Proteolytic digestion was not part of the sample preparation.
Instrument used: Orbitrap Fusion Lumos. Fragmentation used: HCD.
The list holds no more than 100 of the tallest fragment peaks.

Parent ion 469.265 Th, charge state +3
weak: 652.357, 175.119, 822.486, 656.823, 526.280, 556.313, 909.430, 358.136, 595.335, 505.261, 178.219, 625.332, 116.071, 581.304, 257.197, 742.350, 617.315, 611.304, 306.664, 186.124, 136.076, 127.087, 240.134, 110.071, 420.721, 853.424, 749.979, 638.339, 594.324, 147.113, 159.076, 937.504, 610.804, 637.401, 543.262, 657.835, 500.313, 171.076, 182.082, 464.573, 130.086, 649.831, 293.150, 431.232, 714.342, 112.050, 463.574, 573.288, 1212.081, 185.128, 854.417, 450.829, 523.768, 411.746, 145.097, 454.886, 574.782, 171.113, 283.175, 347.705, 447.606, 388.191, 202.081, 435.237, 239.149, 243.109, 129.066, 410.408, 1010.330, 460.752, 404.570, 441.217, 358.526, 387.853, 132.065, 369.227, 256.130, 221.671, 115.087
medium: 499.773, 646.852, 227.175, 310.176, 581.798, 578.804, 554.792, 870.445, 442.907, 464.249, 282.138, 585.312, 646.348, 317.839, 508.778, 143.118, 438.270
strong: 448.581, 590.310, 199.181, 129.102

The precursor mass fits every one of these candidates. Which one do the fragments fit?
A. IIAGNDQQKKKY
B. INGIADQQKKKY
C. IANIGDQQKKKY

Candidate A: IIAGNDQQKKKY. Matched b and y ion counts: 11 for A, 7 for B and 8 for C.

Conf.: almost certain
Assignments:
182.082 → y1
310.176 → y2
438.270 → y3
822.486 → y6
411.746 → y6²⁺
937.504 → y7
526.280 → y8²⁺
554.792 → y9²⁺
590.310 → y10²⁺
646.852 → y11²⁺
227.175 → b2
293.150 → y2-NH3
581.304 → y10-H2O²⁺
581.798 → y10-NH3²⁺
638.339 → y11-NH3²⁺
199.181 → a2
243.109 → int(AGN)
358.136 → int(NDQ)
136.076 → Y immonium